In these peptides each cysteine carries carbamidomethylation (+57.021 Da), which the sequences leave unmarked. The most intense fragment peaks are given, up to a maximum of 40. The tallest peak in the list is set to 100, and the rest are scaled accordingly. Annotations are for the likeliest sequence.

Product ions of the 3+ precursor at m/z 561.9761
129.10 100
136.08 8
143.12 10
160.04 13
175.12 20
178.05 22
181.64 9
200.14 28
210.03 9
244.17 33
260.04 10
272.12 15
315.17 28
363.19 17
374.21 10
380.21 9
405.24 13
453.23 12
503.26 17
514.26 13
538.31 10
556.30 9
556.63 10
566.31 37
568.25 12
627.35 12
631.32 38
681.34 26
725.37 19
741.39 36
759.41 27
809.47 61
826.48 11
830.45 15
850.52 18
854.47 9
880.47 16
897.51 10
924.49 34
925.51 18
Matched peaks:
y1 +R	175.12
y3 +AQ	374.21
y4 +E	503.26
y5 +Q	631.32
y6 +K	759.41
y6²⁺	380.21
y7 +A	830.45
b4	514.26
b5 +I	627.35
b6 +N	741.39
b7 +L	854.47
b8 +A	925.51
a7	826.48
a8	897.51
p-NH3³⁺	556.30
p-NH3³⁺ iso1	556.63
Candidate sequences: {"LRDEINLAKQEAQR": "secure"}
Formula: C70H122N24O24
Precursor mass error: +0.1 ppm
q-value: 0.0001
Precursor neutral mass: 1682.906 Da

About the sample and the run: The sample is from Mus musculus. For digestion, trypsin was used. Fragmentation by HCD; spectra measured on Orbitrap Eclipse.